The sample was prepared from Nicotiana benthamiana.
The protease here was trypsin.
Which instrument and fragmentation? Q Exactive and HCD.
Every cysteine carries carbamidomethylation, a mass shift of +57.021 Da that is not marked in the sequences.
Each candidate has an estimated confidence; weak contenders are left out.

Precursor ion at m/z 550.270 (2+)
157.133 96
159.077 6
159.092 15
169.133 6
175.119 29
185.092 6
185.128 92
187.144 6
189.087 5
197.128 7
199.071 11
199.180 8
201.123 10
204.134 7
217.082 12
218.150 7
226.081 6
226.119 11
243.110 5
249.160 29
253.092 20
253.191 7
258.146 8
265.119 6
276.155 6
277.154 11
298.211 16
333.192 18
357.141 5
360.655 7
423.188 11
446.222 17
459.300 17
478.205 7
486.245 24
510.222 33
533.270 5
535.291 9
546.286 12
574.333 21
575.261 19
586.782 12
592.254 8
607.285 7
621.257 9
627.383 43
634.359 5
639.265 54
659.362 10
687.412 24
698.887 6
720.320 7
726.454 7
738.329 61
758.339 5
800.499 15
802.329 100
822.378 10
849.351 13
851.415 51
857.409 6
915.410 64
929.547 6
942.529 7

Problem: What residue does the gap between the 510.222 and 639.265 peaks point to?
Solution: The gap comes to 129.043. The residue that fits is glutamate (E), residue mass 129.043.

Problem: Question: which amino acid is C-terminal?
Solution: Lysine, written K.

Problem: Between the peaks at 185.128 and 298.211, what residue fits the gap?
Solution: With a residue mass of 113.084, leucine or isoleucine (L/I) matches the gap of 113.083.

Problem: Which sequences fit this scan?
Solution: ALLYESM(ox)EK
Estimated confidence: near certain, 99%

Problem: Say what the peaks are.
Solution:
y6 802.329
a2 157.133
b2 185.128
y7 915.410
y6-CH4SO 738.329
y5 639.265
y7-CH4SO 851.415
y4 510.222
internal LY-CO 249.160
y4-CH4SO 446.222
b3 298.211
internal ES 217.082
internal ES-H2O 199.071
y3 423.188
internal LY 277.154
y5-H2O 621.257
y2-H2O 258.146
y2 276.155
internal ES-CO 189.087

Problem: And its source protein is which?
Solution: Uncharacterized transmembrane protein DDB_G0289901 (LOC104210960, A0A1U7UVL1, Nicotiana sylvestris), residues 473 to 481; it is shared, with other genes numbering 1.

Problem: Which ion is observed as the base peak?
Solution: The peak at m/z 802.329 is assigned to y6, which represents the last 6 residues (YESMEK), charge 1+.